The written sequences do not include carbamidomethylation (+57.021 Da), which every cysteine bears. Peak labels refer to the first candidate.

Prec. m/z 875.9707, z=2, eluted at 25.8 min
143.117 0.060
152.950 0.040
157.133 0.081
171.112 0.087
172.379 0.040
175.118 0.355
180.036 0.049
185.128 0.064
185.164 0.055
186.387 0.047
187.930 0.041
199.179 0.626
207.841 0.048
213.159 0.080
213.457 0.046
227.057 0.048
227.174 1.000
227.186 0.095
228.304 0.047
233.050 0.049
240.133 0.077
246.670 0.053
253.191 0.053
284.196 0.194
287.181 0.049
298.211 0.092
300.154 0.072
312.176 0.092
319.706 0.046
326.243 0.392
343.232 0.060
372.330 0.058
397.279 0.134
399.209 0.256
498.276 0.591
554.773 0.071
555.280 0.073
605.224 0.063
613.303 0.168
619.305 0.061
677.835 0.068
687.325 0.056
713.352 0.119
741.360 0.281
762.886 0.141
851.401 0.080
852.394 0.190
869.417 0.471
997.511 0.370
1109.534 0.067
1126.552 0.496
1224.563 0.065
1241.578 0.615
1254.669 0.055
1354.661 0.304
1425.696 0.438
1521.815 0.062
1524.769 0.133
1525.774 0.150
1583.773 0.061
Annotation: b2 227.174, a2 199.179, y10 1241.578, y4 498.276, y9 1126.552, y7 869.417, y12 1425.696, b3 326.243, y8 997.511, y1 175.118, y11 1354.661, y6 741.360, y3 399.209, int LVA 284.196, y7-NH3 852.394, y5 613.303, y13 13C 1525.774, y13^2 762.886, b4 397.279, y13 1524.769, y12^2 713.352, y2 312.176, int VA 171.112, int AL-CO 157.133, y7-H2O 851.401, int LV 213.159, int ALD 300.154, y9-H2O^2 554.773, y11^2 677.835, y9-NH3 1109.534, y10-NH3 1224.563, int AL 185.128, int VA-CO 143.117, int LV-CO 185.164
Call: LLVALDEKQQDVSHR
ID confidence: almost certain, 99%
Calculated mass: 1749.9373 Da | Explained intensity: 85% | Bond coverage: 13 of 14 | Precursor neutral mass: 1749.927 Da

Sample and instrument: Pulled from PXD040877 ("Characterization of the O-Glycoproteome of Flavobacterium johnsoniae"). Biological source: Flavobacterium johnsoniae UW101. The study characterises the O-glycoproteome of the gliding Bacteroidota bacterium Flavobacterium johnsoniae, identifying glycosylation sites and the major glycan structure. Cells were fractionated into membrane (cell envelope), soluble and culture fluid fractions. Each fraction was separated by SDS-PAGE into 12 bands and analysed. Sample details: strain: UW101; material: soluble fraction; extract: SDS-PAGE gel bands, trypsin digest. The digest was prepared with trypsin. For these measurements the instrument was Orbitrap Fusion Lumos.